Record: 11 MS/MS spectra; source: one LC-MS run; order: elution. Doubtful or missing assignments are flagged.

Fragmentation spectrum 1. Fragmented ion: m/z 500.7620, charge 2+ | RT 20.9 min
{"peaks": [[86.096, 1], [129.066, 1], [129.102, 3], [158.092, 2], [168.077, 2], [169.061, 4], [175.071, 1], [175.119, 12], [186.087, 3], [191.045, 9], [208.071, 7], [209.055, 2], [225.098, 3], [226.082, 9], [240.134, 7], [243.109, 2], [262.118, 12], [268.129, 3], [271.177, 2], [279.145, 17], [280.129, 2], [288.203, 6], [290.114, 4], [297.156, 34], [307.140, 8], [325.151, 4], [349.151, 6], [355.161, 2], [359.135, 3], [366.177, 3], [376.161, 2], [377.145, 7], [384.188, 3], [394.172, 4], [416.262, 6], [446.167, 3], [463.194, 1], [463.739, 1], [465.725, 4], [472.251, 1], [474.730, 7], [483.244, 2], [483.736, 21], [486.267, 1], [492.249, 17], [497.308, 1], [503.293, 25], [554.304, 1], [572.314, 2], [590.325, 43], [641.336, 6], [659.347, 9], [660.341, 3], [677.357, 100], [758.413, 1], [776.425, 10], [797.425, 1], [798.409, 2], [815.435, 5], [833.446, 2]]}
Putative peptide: GQGVS[Dehydrated]SSQIR, probability 25%; GQGVSS[Dehydrated]SQIR, probability 5%
Peak annotations (first sequence): 86.10 [Imm-L/I]; 158.09 [a2]; 168.08 [b2-H2O]; 169.06 [b2-NH3]; 175.12 [y1]; 186.09 [b2]; 225.10 [b3-H2O]; 226.08 [b3-NH3]; 243.11 [b3]; 271.18 [y2-NH3]; 288.20 [y2]; 325.15 [b4-NH3]; 394.17 [b5-NH3]; 416.26 [y3]; 463.74 [y9-NH3 2+]; 472.25 [y9 2+]; 486.27 [y4-NH3]; 492.25 [prec-NH3 2+]; 503.29 [y4]; 572.31 [y5-H2O]; 590.33 [y5]; 641.34 [y6-H2O]; 659.35 [y6]; 758.41 [y7]; 797.43 [y8-H2O]; 798.41 [y8-NH3]; 815.44 [y8]

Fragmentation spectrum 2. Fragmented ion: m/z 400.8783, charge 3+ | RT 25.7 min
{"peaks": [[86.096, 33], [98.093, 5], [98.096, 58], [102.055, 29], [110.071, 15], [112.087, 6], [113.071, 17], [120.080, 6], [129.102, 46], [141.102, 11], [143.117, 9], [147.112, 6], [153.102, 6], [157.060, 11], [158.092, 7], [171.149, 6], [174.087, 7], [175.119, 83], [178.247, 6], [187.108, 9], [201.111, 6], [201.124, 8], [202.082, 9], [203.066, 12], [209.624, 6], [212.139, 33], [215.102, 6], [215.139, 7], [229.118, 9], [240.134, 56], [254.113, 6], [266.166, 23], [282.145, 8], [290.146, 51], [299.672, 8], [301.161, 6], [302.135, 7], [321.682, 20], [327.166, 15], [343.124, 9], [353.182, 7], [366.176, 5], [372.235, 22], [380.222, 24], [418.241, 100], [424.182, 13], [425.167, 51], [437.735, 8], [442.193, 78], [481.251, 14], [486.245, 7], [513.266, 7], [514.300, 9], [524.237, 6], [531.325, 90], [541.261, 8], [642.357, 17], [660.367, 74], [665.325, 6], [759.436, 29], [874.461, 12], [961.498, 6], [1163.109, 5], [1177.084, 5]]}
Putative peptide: [Delta:H(2)C(2)]-VNSDVELKDR, probability 90%
Peak annotations: 86.10 [Imm-L/I]; 98.10 [a1]; 102.06 [Imm-E]; 112.09 [Imm-R-NH3]; 158.09 [y1-NH3]; 174.09 [internal NS-CO]; 175.12 [y1]; 187.11 [internal DV-CO]; 201.11 [y3-NH3 2+]; 201.12 [internal VE-CO]; 202.08 [internal NS]; 203.07 [internal SD]; 209.62 [y3 2+]; 212.14 [a2]; 215.10 [internal DV]; 229.12 [internal VE]; 240.13 [b2]; 266.17 [y4 2+]; 290.15 [y2]; 302.14 [internal SDV]; 321.68 [y5-H2O 2+]; 327.17 [b3]; 380.22 [y6 2+]; 418.24 [y3]; 424.18 [b4-H2O]; 425.17 [b4-NH3]; 437.74 [y7 2+]; 442.19 [b4]; 481.25 [y8 2+]; 513.27 [a5]; 514.30 [y4-NH3]; 524.24 [b5-NH3]; 531.33 [y4]; 541.26 [b5]; 642.36 [y5-H2O]; 660.37 [y5]; 759.44 [y6]; 874.46 [y7]; 961.50 [y8]

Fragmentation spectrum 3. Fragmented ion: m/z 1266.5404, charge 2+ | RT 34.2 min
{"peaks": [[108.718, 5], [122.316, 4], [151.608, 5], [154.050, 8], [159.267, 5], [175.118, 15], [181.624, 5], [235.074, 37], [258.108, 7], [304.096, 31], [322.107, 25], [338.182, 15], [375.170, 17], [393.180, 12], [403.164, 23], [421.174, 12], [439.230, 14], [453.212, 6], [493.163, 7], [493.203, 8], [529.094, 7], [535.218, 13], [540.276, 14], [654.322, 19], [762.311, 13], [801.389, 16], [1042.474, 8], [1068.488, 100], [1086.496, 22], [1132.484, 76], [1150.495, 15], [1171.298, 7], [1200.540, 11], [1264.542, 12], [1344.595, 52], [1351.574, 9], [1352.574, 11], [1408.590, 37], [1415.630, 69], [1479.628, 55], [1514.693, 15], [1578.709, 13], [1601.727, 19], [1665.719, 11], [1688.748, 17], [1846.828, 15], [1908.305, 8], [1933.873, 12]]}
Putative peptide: SM[Oxidation]SVNSGTSSVAGSNWM[Dioxidation]FNTTYR, probability 50%; SM[Oxidation]SVNSGTSSVAGSNW[Dioxidation]MFNTTYR, probability 40%
Peak annotations (first sequence): 175.12 [y1]; 235.07 [b2]; 258.11 [b3-CH4SO]; 304.10 [b3-H2O]; 322.11 [b3]; 338.18 [y2]; 393.18 [a4]; 403.16 [b4-H2O]; 421.17 [b4]; 439.23 [y3]; 535.22 [b5]; 540.28 [y4]; 654.32 [y5]; 762.31 [b8-H2O]; 801.39 [y6]; 1132.48 [y8-H2O]; 1150.50 [y8]; 1264.54 [y9]; 1351.57 [y10]; 1352.57 [y10 13C]; 1408.59 [y11]; 1479.63 [y12]; 1578.71 [y13]; 1665.72 [y14]

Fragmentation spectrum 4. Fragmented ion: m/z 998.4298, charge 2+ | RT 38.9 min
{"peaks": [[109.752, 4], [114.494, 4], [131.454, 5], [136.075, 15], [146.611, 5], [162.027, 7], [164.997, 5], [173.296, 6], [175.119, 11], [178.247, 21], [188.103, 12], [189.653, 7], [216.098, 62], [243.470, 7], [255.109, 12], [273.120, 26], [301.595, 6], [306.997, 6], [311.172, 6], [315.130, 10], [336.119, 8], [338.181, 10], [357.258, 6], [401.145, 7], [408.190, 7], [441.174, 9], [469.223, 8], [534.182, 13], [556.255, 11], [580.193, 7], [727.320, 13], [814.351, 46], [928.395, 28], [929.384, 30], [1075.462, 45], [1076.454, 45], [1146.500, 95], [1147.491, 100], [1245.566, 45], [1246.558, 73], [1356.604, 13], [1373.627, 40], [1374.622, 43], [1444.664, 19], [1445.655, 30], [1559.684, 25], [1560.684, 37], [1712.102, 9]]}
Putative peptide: NTGYDAQ[Deamidated]VAFNSGNSMYR, probability 40%; NTGYDAQVAFN[Deamidated]SGNSMYR, probability 20%; NTGYDAQVAFNSGNSMYR picked at isotope +1, probability 15%
Peak annotations (first sequence): 136.08 [Imm-Y]; 175.12 [y1]; 188.10 [a2]; 216.10 [b2]; 255.11 [b3-H2O]; 273.12 [b3]; 336.12 [internal GYD]; 338.18 [y2]; 469.22 [y3]; 534.18 [b5-NH3]; 556.26 [y4]; 727.32 [y6]; 814.35 [y7]; 928.40 [y8]; 1075.46 [y9]; 1146.50 [y10]; 1245.57 [y11]; 1356.60 [y12-H2O]; 1374.62 [y12]; 1445.66 [y13]; 1560.68 [y14]

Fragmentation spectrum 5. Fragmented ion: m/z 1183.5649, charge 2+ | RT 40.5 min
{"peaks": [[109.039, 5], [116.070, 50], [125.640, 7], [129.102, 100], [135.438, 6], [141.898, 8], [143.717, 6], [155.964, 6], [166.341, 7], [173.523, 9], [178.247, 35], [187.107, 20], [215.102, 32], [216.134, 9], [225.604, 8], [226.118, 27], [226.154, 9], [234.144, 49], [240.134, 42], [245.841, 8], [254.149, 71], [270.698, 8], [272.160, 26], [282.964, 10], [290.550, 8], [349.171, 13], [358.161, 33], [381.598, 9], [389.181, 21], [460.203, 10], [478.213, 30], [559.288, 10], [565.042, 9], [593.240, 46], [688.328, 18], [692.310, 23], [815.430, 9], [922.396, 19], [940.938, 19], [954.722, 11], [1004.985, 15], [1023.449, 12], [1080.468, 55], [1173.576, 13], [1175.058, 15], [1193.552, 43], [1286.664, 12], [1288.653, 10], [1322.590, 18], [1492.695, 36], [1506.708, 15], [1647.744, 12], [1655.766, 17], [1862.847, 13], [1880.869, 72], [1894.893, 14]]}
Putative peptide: DVE[Methyl]KPQYGLELGTTEVDEDSK, probability 90%
Peak annotations: 129.10 [y1-H2O]; 187.11 [a2]; 215.10 [b2]; 216.13 [y2-H2O]; 226.12 [internal PQ]; 226.15 [internal KP]; 234.14 [y2]; 254.15 [internal E[Methyl]K-H2O]; 272.16 [internal E[Methyl]K]; 349.17 [y3]; 358.16 [b3]; 389.18 [internal PQY]; 460.20 [y4-H2O]; 478.21 [y4]; 559.29 [internal PQYGL]; 593.24 [y5]; 688.33 [internal PQYGLE]; 692.31 [y6]; 922.40 [y8]; 940.94 [y17 2+]; 1004.99 [y18 2+]; 1023.45 [y9]; 1080.47 [y10]; 1173.58 [b10]; 1175.06 [prec-NH3 2+]; 1193.55 [y11]; 1286.66 [b11]; 1322.59 [y12]; 1492.70 [y14]; 1655.77 [y15]; 1862.85 [y17-H2O]; 1880.87 [y17]

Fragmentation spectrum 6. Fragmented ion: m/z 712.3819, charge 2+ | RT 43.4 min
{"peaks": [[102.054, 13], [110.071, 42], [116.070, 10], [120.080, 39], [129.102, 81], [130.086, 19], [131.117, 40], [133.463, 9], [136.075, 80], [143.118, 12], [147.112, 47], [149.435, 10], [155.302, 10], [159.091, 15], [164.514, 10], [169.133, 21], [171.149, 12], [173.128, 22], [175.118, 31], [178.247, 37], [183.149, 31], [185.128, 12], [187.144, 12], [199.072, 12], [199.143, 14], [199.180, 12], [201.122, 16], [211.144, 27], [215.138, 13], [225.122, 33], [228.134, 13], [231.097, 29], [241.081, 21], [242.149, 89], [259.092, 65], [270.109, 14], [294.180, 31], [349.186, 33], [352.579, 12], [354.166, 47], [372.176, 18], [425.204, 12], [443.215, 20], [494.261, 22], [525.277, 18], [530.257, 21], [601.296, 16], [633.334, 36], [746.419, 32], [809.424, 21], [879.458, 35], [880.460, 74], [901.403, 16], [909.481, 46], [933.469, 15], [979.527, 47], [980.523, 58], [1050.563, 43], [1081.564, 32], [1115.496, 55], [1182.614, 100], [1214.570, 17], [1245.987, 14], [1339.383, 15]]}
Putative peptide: LQTTAYLNGIW[Oxidation]K, probability 90%
Peak annotations: 129.10 [y1-H2O]; 130.09 [y1-NH3]; 136.08 [Imm-Y]; 147.11 [y1]; 159.09 [Imm-W]; 225.12 [b2-NH3]; 242.15 [b2]; 349.19 [y2]; 633.33 [y5]; 746.42 [y6]; 909.48 [y7]; 980.52 [y8]; 1081.56 [y9]; 1182.61 [y10]

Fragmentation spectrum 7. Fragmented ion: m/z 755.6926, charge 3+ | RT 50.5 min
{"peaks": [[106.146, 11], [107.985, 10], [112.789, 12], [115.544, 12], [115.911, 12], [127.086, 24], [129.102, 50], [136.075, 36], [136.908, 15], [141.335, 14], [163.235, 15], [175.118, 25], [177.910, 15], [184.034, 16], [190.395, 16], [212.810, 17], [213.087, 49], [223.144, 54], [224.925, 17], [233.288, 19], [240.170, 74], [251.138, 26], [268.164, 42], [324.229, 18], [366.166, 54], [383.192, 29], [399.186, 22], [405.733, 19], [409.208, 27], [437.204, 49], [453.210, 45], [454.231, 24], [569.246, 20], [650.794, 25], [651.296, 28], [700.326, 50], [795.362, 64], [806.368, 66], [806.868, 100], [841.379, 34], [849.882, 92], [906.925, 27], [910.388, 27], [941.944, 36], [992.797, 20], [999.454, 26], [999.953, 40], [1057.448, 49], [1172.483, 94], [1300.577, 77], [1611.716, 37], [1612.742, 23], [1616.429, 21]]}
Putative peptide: [Delta:H(2)C(2)]-QLDALSPDVKDFDNLDYDR, probability 55%
Peak annotations: 127.09 [a1]; 136.08 [Imm-Y]; 175.12 [y1]; 213.09 [internal PD]; 240.17 [a2]; 251.14 [b2-NH3]; 268.16 [b2]; 366.17 [b3-NH3]; 383.19 [b3]; 399.19 [internal SPDV]; 437.20 [b4-NH3]; 453.21 [y3]; 454.23 [b4]; 650.79 [y10 2+]; 651.30 [y10 2+ 13C]; 700.33 [y11 2+]; 795.36 [y6]; 806.37 [y13 2+]; 806.87 [y13 2+ 13C]; 841.38 [y14-NH3 2+]; 849.88 [y14 2+]; 906.93 [b16 2+]; 910.39 [y7]; 941.94 [y16 2+]; 999.45 [y17 2+]; 999.95 [y17 2+ 13C]; 1057.45 [y8]; 1172.48 [y9]; 1300.58 [y10]; 1611.72 [y13]

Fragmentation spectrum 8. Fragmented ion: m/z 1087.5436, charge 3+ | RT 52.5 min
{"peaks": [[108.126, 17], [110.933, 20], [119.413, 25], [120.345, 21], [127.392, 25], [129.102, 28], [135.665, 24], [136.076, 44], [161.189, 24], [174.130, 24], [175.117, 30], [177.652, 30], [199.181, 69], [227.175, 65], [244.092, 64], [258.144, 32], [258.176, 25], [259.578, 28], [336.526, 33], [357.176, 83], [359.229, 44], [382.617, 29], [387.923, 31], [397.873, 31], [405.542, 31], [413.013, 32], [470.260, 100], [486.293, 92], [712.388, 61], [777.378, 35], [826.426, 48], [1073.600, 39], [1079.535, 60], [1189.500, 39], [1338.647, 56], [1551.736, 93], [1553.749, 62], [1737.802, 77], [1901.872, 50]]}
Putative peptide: LLDQIGVEYTLLYGEPTGDFAHNPEPIEK picked at isotope +2, probability 90%
Peak annotations: 129.10 [y1-H2O]; 136.08 [Imm-Y]; 199.18 [a2]; 227.18 [b2]; 244.09 [internal DQ]; 258.14 [y2-H2O]; 357.18 [internal LDQ]; 470.26 [b4]; 486.29 [y4]; 712.39 [y6]; 826.43 [y7]; 1338.65 [y24 2+]; 1551.74 [y14]; 1737.80 [y16]

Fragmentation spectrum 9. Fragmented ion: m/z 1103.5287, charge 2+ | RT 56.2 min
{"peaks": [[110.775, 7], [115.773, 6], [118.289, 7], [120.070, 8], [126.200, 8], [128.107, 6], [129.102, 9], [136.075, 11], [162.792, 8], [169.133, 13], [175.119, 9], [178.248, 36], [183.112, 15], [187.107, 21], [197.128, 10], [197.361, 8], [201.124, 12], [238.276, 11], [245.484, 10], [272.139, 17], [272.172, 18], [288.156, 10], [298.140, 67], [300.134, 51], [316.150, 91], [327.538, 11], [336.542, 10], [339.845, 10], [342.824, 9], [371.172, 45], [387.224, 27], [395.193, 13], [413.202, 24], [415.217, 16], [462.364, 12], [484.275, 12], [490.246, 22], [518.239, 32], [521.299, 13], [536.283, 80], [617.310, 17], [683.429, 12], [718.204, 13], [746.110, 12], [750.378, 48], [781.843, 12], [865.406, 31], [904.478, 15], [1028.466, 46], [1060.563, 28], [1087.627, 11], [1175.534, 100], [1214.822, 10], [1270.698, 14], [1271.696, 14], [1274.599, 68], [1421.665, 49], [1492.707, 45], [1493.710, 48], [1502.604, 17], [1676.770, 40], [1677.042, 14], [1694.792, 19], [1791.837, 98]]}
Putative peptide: ITDVPWAFVFYDVDTYPR picked at isotope +2, probability 90%
Peak annotations: 136.08 [Imm-Y]; 175.12 [y1]; 197.13 [b2-H2O]; 272.17 [y2]; 298.14 [internal TDV-H2O]; 316.15 [internal TDV]; 413.20 [internal TDVP]; 536.28 [y4]; 750.38 [y6]; 865.41 [y7]; 1028.47 [y8]; 1175.53 [y9]; 1274.60 [y10]; 1421.67 [y11]; 1492.71 [y12]; 1493.71 [y12 13C]

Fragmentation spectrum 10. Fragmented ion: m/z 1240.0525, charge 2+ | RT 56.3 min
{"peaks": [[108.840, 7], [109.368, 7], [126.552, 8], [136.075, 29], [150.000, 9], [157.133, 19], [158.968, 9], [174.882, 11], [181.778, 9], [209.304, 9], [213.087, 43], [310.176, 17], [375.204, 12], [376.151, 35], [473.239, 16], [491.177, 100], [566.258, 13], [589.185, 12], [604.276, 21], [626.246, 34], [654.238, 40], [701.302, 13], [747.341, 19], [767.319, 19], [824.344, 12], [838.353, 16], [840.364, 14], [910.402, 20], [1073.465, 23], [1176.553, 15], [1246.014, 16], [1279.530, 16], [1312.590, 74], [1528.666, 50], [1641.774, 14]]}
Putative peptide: AIPDYDYITDPAAYYE[Methyl]MYYK, probability 40%
Peak annotations: 136.08 [Imm-Y]; 157.13 [a2]; 213.09 [internal PD]; 310.18 [y2]; 376.15 [internal PDY]; 473.24 [y3]; 491.18 [internal PDYD]; 566.26 [internal PAAYY]; 604.28 [y4]; 654.24 [internal PDYDY]; 747.34 [y5]; 767.32 [internal PDYDYI]; 838.35 [b7]; 910.40 [y6]; 1073.47 [y7]; 1312.59 [y10]; 1528.67 [y12]

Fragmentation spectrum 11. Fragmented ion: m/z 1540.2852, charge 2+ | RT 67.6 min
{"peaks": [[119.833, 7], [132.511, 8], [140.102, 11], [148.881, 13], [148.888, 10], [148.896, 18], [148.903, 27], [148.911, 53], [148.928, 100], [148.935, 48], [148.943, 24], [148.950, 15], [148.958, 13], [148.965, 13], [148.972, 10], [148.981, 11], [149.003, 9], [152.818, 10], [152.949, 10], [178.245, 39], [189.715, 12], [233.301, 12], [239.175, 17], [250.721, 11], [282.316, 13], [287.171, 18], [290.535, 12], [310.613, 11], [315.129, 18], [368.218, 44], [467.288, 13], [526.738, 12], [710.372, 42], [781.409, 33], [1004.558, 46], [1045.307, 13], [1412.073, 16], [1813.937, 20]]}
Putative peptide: [Delta:H(2)C(2)]-VLEVNEALEDQPELINQDPYANWILK, probability 40%
Peak annotations: 239.18 [b2]; 315.13 [internal NEA]; 368.22 [b3]; 467.29 [b4]; 710.37 [b6]; 781.41 [b7]; 1004.56 [y8]; 1813.94 [y15]

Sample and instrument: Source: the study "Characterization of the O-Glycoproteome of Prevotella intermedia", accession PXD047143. The sample is from Prevotella intermedia ATCC 25611 = DSM 20706. Sample conditions: strain: ATCC 25611. Protease: trypsin. Instrument of acquisition: Orbitrap Fusion Lumos.